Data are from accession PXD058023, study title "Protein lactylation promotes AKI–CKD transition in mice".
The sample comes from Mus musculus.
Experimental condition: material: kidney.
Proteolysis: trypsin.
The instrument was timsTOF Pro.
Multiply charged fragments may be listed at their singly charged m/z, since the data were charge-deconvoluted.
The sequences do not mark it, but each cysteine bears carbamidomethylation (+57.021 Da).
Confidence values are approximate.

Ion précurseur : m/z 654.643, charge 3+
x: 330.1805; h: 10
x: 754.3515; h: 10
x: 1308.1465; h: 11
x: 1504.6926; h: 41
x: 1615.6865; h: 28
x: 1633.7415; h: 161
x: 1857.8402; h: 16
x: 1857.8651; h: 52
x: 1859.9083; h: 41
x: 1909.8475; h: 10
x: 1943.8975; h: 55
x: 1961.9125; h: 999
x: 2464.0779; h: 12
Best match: NK[hydroxyisobutyryl]EDQYEHLDAADVTK
Probability correct: 40%
Neutral mass: 1960.907 Da
Marked peaks:
1504.6926,y13
1615.6865,b13
1633.7415,y14
1961.9125,p